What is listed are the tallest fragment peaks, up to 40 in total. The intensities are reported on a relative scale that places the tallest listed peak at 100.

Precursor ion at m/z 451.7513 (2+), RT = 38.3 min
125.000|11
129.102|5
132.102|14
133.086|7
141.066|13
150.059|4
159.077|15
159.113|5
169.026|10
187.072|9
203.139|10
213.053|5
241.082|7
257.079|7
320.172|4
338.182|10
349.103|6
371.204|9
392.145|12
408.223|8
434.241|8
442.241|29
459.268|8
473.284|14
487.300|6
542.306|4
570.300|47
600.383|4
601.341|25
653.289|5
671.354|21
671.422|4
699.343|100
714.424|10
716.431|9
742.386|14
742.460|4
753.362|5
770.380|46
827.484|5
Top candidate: GEGLNKTAI
Conf.: low
Ion assignments:
125.000|11 = unassigned
129.102|5 = unassigned
132.102|14 = y1
133.086|7 = unassigned
141.066|13 = unassigned
150.059|4 = unassigned
159.077|15 = a2
159.113|5 = unassigned
169.026|10 = unassigned
187.072|9 = b2
203.139|10 = y2
213.053|5 = unassigned
241.082|7 = unassigned
257.079|7 = unassigned
320.172|4 = unassigned
338.182|10 = unassigned
349.103|6 = unassigned
371.204|9 = unassigned
392.145|12 = unassigned
408.223|8 = unassigned
434.241|8 = unassigned
442.241|29 = unassigned
459.268|8 = unassigned
473.284|14 = unassigned
487.300|6 = unassigned
542.306|4 = unassigned
570.300|47 = unassigned
600.383|4 = unassigned
601.341|25 = unassigned
653.289|5 = unassigned
671.354|21 = unassigned
671.422|4 = unassigned
699.343|100 = unassigned
714.424|10 = unassigned
716.431|9 = y7
742.386|14 = unassigned
742.460|4 = unassigned
753.362|5 = unassigned
770.380|46 = unassigned
827.484|5 = unassigned

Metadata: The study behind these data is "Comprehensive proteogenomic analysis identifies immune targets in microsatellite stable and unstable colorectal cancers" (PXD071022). This one is from Homo sapiens. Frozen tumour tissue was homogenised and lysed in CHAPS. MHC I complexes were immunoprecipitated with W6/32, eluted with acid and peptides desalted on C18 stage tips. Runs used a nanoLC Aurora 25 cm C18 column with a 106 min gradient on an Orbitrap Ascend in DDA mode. Experimental condition: material: primary tumor tissue (colon); clinical group: colorectal adenocarcinoma; extract: HLA class I peptides (W6/32 immunoprecipitation). Protease digestion: not performed. The instrument was Orbitrap Ascend.